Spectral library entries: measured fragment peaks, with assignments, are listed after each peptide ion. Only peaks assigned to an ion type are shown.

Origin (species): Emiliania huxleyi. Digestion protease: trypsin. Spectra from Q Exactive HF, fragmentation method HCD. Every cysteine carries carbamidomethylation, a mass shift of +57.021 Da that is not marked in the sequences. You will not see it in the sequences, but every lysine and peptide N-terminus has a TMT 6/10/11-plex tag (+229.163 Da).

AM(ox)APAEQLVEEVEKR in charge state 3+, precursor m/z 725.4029
• mass=102.055, height=3 [E immonium]
• mass=175.119, height=18 [y1]
• mass=230.170, height=100 [whole tag]
• mass=266.692, height=21 [y2^2+]
• mass=273.212, height=16 [a1]
• mass=298.140, height=11 [internal PAE]
• mass=301.207, height=18 [b1]
• mass=380.748, height=7 [y4^2+]
• mass=384.245, height=18 [b2-CH4SO]
• mass=426.198, height=5 [internal PAEQ]
• mass=445.269, height=9 [y5^2+]
• mass=448.243, height=6 [b2]
• mass=455.282, height=30 [b3-CH4SO]
• mass=519.281, height=11 [b3]
• mass=532.377, height=12 [y2]
• mass=623.372, height=13 [b5-CH4SO]
• mass=644.393, height=3 [y3-NH3]
• mass=671.384, height=5 [y9-NH3^2+]
• mass=679.896, height=3 [y9^2+]
• mass=687.370, height=6 [b5]
• mass=704.069, height=39 [parent-CH4SO^3+]
• mass=752.414, height=13 [b6-CH4SO]
• mass=760.488, height=5 [y4]
• mass=828.462, height=8 [y12^2+]
• mass=863.979, height=4 [y13^2+]
• mass=880.473, height=8 [b7-CH4SO]
• mass=889.532, height=4 [y5]
• mass=944.472, height=3 [b7]
• mass=1018.573, height=8 [y6]
• mass=1117.642, height=8 [y7]
Confidence: 0.99

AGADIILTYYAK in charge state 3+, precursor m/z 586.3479
• mass=136.076, height=85 [Y immonium]
• mass=197.129, height=12 [internal LT-H2O]
• mass=215.139, height=5 [internal LT]
• mass=230.171, height=100 [whole tag]
• mass=273.213, height=4 [a1]
• mass=301.208, height=7 [b1]
• mass=358.229, height=4 [b2]
• mass=359.249, height=4 [y1-NH3]
• mass=376.276, height=93 [y1]
• mass=429.267, height=5 [b3]
• mass=447.313, height=74 [y2]
• mass=544.293, height=93 [b4]
• mass=610.377, height=36 [y3]
• mass=629.383, height=5 [a5]
• mass=657.378, height=76 [b5]
• mass=770.462, height=22 [b6]
• mass=773.441, height=5 [y4]
• mass=874.488, height=3 [y5]
• mass=966.584, height=7 [b8-H2O]
Confidence: 0.99

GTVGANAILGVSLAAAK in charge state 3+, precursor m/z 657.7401
• mass=230.171, height=100 [whole tag]
• mass=243.109, height=5 [internal GAN]
• mass=244.130, height=3 [internal GVS]
• mass=287.192, height=5 [b1]
• mass=376.276, height=87 [y1]
• mass=388.240, height=7 [b2]
• mass=447.313, height=46 [y2]
• mass=487.308, height=13 [b3]
• mass=518.351, height=31 [y3]
• mass=544.330, height=19 [b4]
• mass=589.388, height=24 [y4]
• mass=615.367, height=11 [b5]
• mass=729.410, height=13 [b6]
• mass=789.504, height=4 [y6]
• mass=800.447, height=39 [b7]
• mass=913.532, height=17 [b8]
Confidence: 0.99

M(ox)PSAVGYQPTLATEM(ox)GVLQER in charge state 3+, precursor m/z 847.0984
• mass=101.071, height=5 [Q immonium]
• mass=136.076, height=100 [Y immonium]
• mass=158.093, height=5 [y1-NH3]
• mass=171.113, height=9 [internal AV]
• mass=175.119, height=25 [y1]
• mass=181.097, height=32 [internal PT-H2O]
• mass=193.097, height=35 [internal GY-CO]
• mass=199.108, height=8 [internal PT]
• mass=221.092, height=7 [internal GY]
• mass=226.119, height=2 [internal QP]
• mass=230.171, height=14 [whole tag]
• mass=242.150, height=3 [internal LQ]
• mass=287.135, height=3 [y2-NH3]
• mass=292.129, height=8 [internal YQ]
• mass=294.182, height=8 [internal PTL-H2O]
• mass=304.162, height=14 [y2]
• mass=312.192, height=4 [internal PTL]
• mass=377.206, height=17 [b1]
• mass=414.209, height=3 [y3-H2O]
• mass=415.194, height=2 [y3-NH3]
• mass=432.221, height=13 [y3]
• mass=497.293, height=4 [b3-CH4SO]
• mass=545.305, height=15 [y4]
• mass=561.291, height=4 [b3]
• mass=568.330, height=12 [b4-CH4SO]
• mass=604.334, height=2 [a4]
• mass=614.317, height=3 [b4-H2O]
• mass=632.328, height=21 [b4]
• mass=644.374, height=2 [y5]
• mass=667.398, height=9 [b5-CH4SO]
• mass=701.395, height=9 [y6]
• mass=724.420, height=14 [b6-CH4SO]
• mass=731.397, height=8 [b5]
• mass=784.431, height=6 [y7-CH4SO]
• mass=788.418, height=21 [b6]
• mass=887.483, height=5 [b7-CH4SO]
• mass=913.473, height=4 [y8-CH4SO]
• mass=951.481, height=4 [b7]
• mass=1014.524, height=6 [y9-CH4SO]
• mass=1015.541, height=8 [b8-CH4SO]
• mass=1079.540, height=5 [b8]
• mass=1085.561, height=3 [y10-CH4SO]
Confidence: 0.99

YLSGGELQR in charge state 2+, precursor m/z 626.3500
• mass=101.071, height=3 [Q immonium]
• mass=102.055, height=5 [E immonium]
• mass=112.087, height=4 [R-NH3 immonium]
• mass=136.076, height=5 [Y immonium]
• mass=158.093, height=10 [y1-NH3]
• mass=175.119, height=39 [y1]
• mass=230.170, height=100 [whole tag]
• mass=286.151, height=5 [y2-NH3]
• mass=331.125, height=3 [internal SGGE]
• mass=365.239, height=12 [a1]
• mass=393.234, height=22 [b1]
• mass=416.262, height=12 [y3]
• mass=506.318, height=8 [b2]
• mass=593.351, height=6 [b3]
• mass=650.372, height=4 [b4]
• mass=659.347, height=3 [y6]
• mass=707.392, height=7 [b5]
• mass=746.381, height=3 [y7]
• mass=808.441, height=9 [a6]
• mass=836.436, height=19 [b6]
• mass=859.465, height=5 [y8]
Confidence: 0.99

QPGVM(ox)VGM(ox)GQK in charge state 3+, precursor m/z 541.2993
• mass=155.082, height=5 [internal PG]
• mass=205.064, height=8 [internal GM(ox)]
• mass=219.116, height=10 [internal VM(ox)-CO]
• mass=230.170, height=69 [whole tag]
• mass=244.158, height=8 [y2-NH3^2+]
• mass=247.111, height=10 [internal VM(ox)]
• mass=254.150, height=5 [internal PGV]
• mass=304.133, height=6 [internal GVM(ox)]
• mass=330.234, height=22 [a1]
• mass=358.229, height=99 [b1]
• mass=376.276, height=73 [y1]
• mass=401.185, height=10 [internal PGVM(ox)]
• mass=455.282, height=3 [b2]
• mass=486.324, height=3 [y2-H2O]
• mass=487.308, height=14 [y2-NH3]
• mass=504.335, height=14 [y2]
• mass=512.303, height=55 [b3]
• mass=544.329, height=6 [y3-NH3]
• mass=561.356, height=60 [y3]
• mass=583.377, height=22 [a4]
• mass=611.372, height=100 [b4]
• mass=644.393, height=16 [y4-CH4SO]
• mass=694.409, height=10 [b5-CH4SO]
• mass=701.415, height=17 [y5-CH4SO]
• mass=758.407, height=16 [b5]
• mass=800.482, height=6 [y6-CH4SO]
Confidence: 0.99